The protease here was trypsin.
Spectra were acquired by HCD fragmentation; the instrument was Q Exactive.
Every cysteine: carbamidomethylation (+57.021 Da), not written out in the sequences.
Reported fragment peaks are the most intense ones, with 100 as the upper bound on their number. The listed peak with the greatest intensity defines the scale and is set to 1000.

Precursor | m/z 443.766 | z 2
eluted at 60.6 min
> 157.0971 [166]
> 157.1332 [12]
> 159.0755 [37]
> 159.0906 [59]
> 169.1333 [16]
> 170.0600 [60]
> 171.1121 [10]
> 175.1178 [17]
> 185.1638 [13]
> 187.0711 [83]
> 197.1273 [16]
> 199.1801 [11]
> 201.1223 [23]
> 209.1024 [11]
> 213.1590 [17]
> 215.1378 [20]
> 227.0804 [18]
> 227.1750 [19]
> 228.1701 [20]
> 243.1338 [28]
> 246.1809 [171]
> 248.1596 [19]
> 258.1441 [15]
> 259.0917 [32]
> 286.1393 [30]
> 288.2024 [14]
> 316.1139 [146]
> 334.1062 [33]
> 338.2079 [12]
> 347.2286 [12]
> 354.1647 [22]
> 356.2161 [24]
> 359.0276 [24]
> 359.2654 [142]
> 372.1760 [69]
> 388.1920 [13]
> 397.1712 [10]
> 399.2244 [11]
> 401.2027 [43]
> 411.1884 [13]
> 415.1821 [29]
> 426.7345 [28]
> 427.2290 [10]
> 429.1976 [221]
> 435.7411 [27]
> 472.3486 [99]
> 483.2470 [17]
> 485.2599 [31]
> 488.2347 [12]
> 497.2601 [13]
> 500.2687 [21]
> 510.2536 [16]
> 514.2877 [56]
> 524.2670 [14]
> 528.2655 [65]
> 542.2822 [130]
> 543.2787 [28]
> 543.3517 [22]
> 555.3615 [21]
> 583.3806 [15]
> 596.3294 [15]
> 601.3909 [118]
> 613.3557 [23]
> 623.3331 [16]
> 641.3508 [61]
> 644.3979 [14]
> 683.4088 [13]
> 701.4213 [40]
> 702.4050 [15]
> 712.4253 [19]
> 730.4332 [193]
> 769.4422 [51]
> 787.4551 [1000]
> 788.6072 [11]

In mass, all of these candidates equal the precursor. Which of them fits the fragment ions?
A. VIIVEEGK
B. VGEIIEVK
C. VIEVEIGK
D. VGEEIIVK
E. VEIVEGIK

Candidate D, VGEEIIVK. b and y ions matched to peaks: 3 for A, 8 for B, 3 for C, 11 for D and 1 for E.

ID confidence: very high
Labelled peaks:
157.0971  b2
159.0755  int GE-CO
185.1638  int IV-CO
187.0711  int GE
199.1801  int II-CO
213.1590  int IV
215.1378  int EI-CO
227.1750  int II
228.1701  y2-H2O
243.1338  int EI
246.1809  y2
258.1441  a3
259.0917  int EE
286.1393  b3
316.1139  int GEE
338.2079  int EII-H2O
354.1647  int EEI-H2O
356.2161  int EII
359.2654  y3
372.1760  int EEI
397.1712  b4-H2O
415.1821  b4
429.1976  int GEEI
472.3486  y4
485.2599  int EEII
500.2687  a5
510.2536  b5-H2O
528.2655  b5
583.3806  y5-H2O
601.3909  y5
613.3557  a6
623.3331  b6-H2O
641.3508  b6
712.4253  y6-H2O
730.4332  y6
769.4422  y7-H2O
787.4551  y7